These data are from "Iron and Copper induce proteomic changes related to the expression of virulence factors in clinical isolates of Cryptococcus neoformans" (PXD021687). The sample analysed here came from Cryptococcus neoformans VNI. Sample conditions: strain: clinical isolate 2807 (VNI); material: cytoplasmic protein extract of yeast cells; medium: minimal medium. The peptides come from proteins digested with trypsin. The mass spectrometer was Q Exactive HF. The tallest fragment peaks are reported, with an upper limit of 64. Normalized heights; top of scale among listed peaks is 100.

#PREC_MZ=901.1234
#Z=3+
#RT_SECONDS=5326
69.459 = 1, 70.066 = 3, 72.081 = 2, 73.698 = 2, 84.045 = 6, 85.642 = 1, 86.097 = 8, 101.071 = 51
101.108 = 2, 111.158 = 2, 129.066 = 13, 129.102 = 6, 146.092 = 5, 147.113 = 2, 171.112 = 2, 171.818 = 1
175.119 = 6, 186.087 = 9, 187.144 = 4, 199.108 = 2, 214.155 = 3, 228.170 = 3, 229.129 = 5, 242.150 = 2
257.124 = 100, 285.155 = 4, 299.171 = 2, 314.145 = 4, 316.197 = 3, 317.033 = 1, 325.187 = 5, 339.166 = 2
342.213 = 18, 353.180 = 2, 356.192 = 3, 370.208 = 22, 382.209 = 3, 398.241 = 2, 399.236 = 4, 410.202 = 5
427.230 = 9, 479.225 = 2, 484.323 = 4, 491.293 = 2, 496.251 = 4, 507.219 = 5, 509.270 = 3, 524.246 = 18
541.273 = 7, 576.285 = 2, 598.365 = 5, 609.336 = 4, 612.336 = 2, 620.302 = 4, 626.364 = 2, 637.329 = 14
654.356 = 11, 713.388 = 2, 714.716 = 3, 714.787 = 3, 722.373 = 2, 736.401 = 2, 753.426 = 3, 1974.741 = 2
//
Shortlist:
1. AGQIGNIVDPQNHVSLTEDDNPVLR: very high
Chemical formula: C114H185N35O41; Monoisotopic mass: 2700.3467 Da; Matched intensity: 81%; Bond coverage: 12 of 24; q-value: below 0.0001; Organism: Cryptococcus neoformans; Neutral mass: 2700.348 Da
Ions assigned: b3 at 257.124, a2 at 101.071, b4 at 370.208, a4 at 342.213, b6-NH3 at 524.246, b7-NH3 at 637.329, b2 at 129.066, b7 at 654.356, internal GQ at 186.087, b5 at 427.230, Imm-L/I at 86.097, b6 at 541.273, Imm-E-H2O at 84.045, y1 at 175.119, y5 at 598.365, a3 at 229.129, b5-NH3 at 410.202, y4 at 484.323, internal IGN at 285.155, a5 at 399.236, Imm-P at 70.066, internal QI-CO at 214.155, internal GQIG at 356.192, b8 at 753.426, a7 at 626.364, b8-NH3 at 736.401, Imm-V at 72.081, internal QI at 242.150, internal PQNHV at 576.285, internal IGNI at 398.241, internal IG at 171.112, y6 at 713.388, b4-NH3 at 353.180, b14++ at 722.373, internal GQI at 299.171